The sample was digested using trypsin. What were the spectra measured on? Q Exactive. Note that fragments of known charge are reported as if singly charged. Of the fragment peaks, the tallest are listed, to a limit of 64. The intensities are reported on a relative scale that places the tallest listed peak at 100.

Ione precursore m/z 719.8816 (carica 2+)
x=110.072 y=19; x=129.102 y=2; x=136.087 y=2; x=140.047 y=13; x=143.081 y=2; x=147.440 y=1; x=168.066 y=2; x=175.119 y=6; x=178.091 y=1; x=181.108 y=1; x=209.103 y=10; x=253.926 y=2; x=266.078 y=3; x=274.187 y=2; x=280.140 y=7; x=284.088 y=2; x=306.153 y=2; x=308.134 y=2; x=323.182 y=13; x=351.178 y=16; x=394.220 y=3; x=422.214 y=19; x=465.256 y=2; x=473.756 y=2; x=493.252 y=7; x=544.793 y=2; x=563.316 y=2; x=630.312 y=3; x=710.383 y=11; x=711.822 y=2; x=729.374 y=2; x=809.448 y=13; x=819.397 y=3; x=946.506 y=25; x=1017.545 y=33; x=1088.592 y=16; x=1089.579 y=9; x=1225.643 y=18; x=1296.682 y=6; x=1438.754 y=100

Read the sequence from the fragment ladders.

The precursor m/z of 719.8816 at charge 2+ translates to a neutral mass of 1437.749 Da.

From a start of water plus a proton (19.018), the y ions read from the C-terminal end:
y1 175.119: +156.101 = R
y? 563.316: +388.197 = an open gap
y? 710.383: +147.067 = F
y? 809.448: +99.065 = V
y? 946.506: +137.058 = H
y? 1017.545: +71.039 = A
y? 1088.592: +71.047 = A
y? 1225.643: +137.051 = H
y? 1296.682: +71.039 = A
Remaining mass between the last y ion and MH+: 142.07 = a gap consistent with A + A

The b series is read from the N-terminus and starts from a proton (1.007):
b2 143.081: +142.074 = a gap consistent with A + A
b4 351.178: +208.097 = possibly A + H
b5 422.214: +71.036 = A
b6 493.252: +71.038 = A
b7 630.312: +137.060 = H
b8 729.374: +99.062 = V

The steps fix [gap 142.074]AHAAHVF[gap 388.197]R, where a mass stands for residues that they leave open.

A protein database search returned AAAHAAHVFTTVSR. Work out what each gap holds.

Gap 142.074 -> AA (142.074)
Gap 388.197 -> TTVS (388.196)
The peptide's calculated mass is 1437.748 Da.

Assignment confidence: secure
Identified fragments: 110.072 Imm-H | 143.081 b(2) | 175.119 y(1) | 181.108 int. AH-CO | 209.103 int. AH | 280.140 int. AAH | 323.182 a(4) | 351.178 b(4) | 394.220 a(5) | 422.214 b(5) | 465.256 a(6) | 473.756 y(8)++ | 493.252 b(6) | 544.793 y(10)++ | 563.316 y(5) | 630.312 b(7) | 710.383 y(6) | 729.374 b(8) | 809.448 y(7) | 946.506 y(8) | 1017.545 y(9) | 1088.592 y(10) | 1225.643 y(11) | 1296.682 y(12) | 1438.754 parent